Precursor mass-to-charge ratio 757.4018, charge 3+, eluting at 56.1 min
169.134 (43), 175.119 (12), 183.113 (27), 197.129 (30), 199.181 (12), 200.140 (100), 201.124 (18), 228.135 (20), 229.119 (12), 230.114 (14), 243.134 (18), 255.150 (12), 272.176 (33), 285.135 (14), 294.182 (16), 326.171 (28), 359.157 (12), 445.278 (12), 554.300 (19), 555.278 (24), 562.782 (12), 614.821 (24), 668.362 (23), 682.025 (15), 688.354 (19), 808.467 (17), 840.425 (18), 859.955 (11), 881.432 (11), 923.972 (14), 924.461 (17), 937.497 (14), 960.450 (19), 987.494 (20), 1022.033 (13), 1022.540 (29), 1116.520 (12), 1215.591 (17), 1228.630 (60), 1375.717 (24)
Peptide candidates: {"NLPVETQIFPGHEYTVANLK": "probable"}
Formula: C104H160N26O31
Theoretical neutral mass: 2269.1743 Da
Precursor mass error: +4.1 ppm
Backbone bonds with an ion: 6 of 19
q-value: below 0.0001
Stretches of unproven order: N1-L2, P3-V4, E5-I8, P10-H12, E13-V16, A17-K20
Annotated peaks:
a2: 200.140
y11: 1228.630
y18²⁺+i: 1022.540
int. PVE: 326.171
y11²⁺: 614.821
int. PVETQ: 555.278
int. PVETQI: 668.362
b2: 228.135
y12²⁺: 688.354
y16²⁺: 923.972
y8: 937.497
y18²⁺: 1022.033
int. ETQ: 359.157
y4: 445.278

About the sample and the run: Protein digestion was performed with trypsin. Ion dissociation was performed by HCD.